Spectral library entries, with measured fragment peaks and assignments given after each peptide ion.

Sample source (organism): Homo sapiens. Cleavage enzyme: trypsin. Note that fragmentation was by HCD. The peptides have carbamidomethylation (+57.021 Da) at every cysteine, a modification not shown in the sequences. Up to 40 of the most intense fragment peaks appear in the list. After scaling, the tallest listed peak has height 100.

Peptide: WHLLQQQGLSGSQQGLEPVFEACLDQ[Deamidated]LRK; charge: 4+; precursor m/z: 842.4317
[101.0715,36] immonium Q
[120.0811,22] immonium F
[143.1181,18] GL-28 internal
[169.1339,16] PV-28 internal
[171.1131,14] GL internal
[197.1288,16] PV internal
[240.0981,19]
[257.1251,16] QQ internal
[297.1197,14]
[324.1464,47] b2
[382.2093,13]
[410.2045,18]
[437.2299,40] b3
[496.2587,28] b8(2+)
[544.3576,31]
[550.3140,21] b4
[640.8201,21] y10(2+)
[678.3746,27] b5
[738.8802,100] y12(2+)
[794.3971,18] y13-18(2+)
[803.4022,27] y13(2+)
[806.4304,31] b6
[888.4544,58] y15(2+)
[933.4871,25] y7
[934.4904,34] b7
[943.4801,13] y16-18(2+)
[943.9733,42] y16-17(2+)
[952.4781,19] y16(2+)
[974.4908,12] b8-17
[991.5120,42] b8
[1004.5195,49] y8
[1008.0012,17] y17-17(2+)
[1088.5410,12] y19(2+)
[1089.0424,29] y19(2+) iso1
[1104.6024,31] b9
[1132.0533,24] y20(2+)
[1133.5631,50] y9
[1280.6326,49] y10
[1476.7522,90] y12
[1605.7899,17] y13
Probability: 99%

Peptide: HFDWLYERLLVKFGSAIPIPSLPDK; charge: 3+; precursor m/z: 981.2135
[110.0720,36] immonium H
[120.0815,12] immonium F
[129.1029,17] y1-18
[136.0763,9] immonium Y
[147.1134,14] y1
[183.1500,10] IP-28 internal
[211.1449,9] IP internal
[213.0880,8] PD internal
[257.1406,29] a2
[262.1408,10] y2
[272.1730,16]
[280.1667,9]
[285.1355,53] b2
[341.1833,10] y3-18
[359.1939,100] y3
[382.1523,15] b3-18
[400.1630,24] b3
[472.2783,11] y4
[586.2449,8] b4
[604.3477,17]
[656.3639,73] y6
[687.3571,16] b10(2+)
[699.3260,10] b5
[736.8900,20] b11(2+)
[800.9382,20] b12(2+)
[865.4708,9] b13-18(2+)
[866.5002,84] y8
[874.4731,12] b13(2+)
[975.5425,10]
[979.5866,11] y9
[1038.5637,31] b17(2+)
[1143.6326,12] b19(2+)
[1194.6785,17] y12
[1292.2251,9] b22(2+)
[1292.7181,15] b22(2+) iso1
[1329.2531,13] y23(2+)
[1341.7495,14] y13
[1373.7096,10] b10
[1403.2848,9]
[1472.7758,20] b11
Probability: 99%

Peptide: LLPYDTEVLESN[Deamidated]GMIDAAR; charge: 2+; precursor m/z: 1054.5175
[136.0751,6] immonium Y
[175.1185,13] y1
[199.1801,19] a2
[227.1750,10] b2
[231.0971,6] TE internal
[233.1280,42] PY-28 internal
[261.1227,23] PY internal
[298.0518,9]
[317.1924,44] y3
[346.1237,7] DTE internal
[376.1494,80] PYD internal
[432.2184,13] y4
[445.1921,7] DTEV internal
[459.1860,11]
[477.1971,22] PYDT internal
[578.2443,10]
[588.2271,15]
[606.2392,47] PYDTE internal
[677.3094,8]
[687.2906,7]
[705.3101,25] PYDTEV internal
[719.3160,7]
[733.3647,67] y7
[818.3939,12]
[848.3924,16] y8
[849.3829,6]
[935.4240,49] y9
[990.5557,6]
[1046.4457,6] y10-18
[1064.4656,52] y10
[1177.5494,100] y11
[1177.6638,6]
[1276.6169,42] y12
[1405.6565,24] y13
[1406.6357,9]
[1506.7086,23] y14
[1621.7336,24] y15
[1622.6932,10]
[1784.7539,7]
[1881.8446,16] y17
Probability: 99%

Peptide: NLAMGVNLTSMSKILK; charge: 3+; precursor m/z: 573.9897
[110.0715,16]
[120.0811,30]
[129.1027,33] y1-18
[136.0759,25]
[147.1125,12] y1
[155.1173,13]
[159.0912,11]
[175.1195,28]
[177.1016,13]
[183.1125,20]
[200.1395,100] a2
[201.1227,17]
[228.1347,49] b2
[246.1553,20]
[260.1057,16] AMG internal
[299.1719,22] b3
[363.1992,22]
[373.1972,48]
[476.2854,34]
[490.2244,12]
[558.7839,25]
[589.3635,21]
[603.3051,14]
[608.3151,16]
[645.8759,17] y12(2+)
[704.4020,27]
[711.3932,16] y13(2+)
[722.3345,14]
[731.3438,12]
[741.3767,16]
[746.9124,20] y14(2+)
[792.3514,20]
[806.4816,27] y7
[817.4731,17]
[905.4424,26]
[907.5313,39] y8
[950.4434,12]
[1020.6159,12] y9
[1133.5469,12]
[1134.6703,27] y10
Probability: 99%